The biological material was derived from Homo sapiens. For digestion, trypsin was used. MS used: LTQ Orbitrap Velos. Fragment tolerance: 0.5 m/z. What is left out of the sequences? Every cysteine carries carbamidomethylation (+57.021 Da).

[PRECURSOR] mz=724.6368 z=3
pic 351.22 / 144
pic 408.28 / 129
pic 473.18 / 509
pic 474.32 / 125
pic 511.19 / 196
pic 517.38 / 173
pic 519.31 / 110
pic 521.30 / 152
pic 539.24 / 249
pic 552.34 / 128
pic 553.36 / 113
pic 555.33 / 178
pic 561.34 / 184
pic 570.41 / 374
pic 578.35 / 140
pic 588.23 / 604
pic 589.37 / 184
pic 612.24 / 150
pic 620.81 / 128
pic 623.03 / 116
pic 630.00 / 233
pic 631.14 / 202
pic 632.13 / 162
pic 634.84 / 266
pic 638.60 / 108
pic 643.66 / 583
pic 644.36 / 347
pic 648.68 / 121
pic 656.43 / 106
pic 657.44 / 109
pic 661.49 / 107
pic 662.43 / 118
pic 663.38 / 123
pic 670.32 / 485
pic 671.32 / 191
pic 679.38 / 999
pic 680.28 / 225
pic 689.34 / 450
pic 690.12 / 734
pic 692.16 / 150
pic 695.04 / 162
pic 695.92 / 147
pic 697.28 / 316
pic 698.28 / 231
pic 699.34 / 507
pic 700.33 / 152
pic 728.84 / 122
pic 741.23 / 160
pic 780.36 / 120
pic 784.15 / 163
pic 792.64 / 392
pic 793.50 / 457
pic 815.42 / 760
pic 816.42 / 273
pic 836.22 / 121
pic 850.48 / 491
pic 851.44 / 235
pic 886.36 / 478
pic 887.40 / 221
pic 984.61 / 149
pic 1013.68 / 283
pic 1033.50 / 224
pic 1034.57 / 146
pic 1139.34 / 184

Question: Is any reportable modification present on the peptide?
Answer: Yes (oxidation on M2).

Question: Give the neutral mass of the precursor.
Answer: By the relation M = (m/z − 1.00728) × 3, M is 2170.889 Da.

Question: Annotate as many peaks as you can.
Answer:
- 408.28: y_7(2+)
- 473.18: y_4
- 474.32: y_4 13C
- 517.38: y_9(2+)
- 561.34: b_12-H2O(2+)
- 570.41: b_12(2+)
- 588.23: y_5
- 589.37: y_5 13C
- 634.84: b_13-H2O(2+)
- 643.66: b_13(2+)
- 670.32: b_14-H2O(2+)
- 679.38: b_14(2+)
- 728.84: b_15(2+)
- 792.64: b_16(2+)
- 815.42: y_7
- 816.42: y_7 13C
- 850.48: b_17(2+)
- 886.36: y_8
- 887.40: y_8 13C
- 984.61: y_19(2+)
- 1013.68: b_20(2+)
- 1033.50: y_9
- 1034.57: y_9 13C
- 1139.34: b_12

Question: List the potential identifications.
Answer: {"GM(ox)DSCKGDSGGAFAVQDPNDK": "99%"}

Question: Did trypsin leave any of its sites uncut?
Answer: 1 skipped, after K6.

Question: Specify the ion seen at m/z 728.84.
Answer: Peak m/z 728.84 -> b_15(2+): the first 15 residues (GMDSCKGDSGGAFAV), charge 2+.

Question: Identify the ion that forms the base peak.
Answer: What appears at m/z 679.38 is b_14(2+), namely the first 14 residues (GMDSCKGDSGGAFA), charge 2+.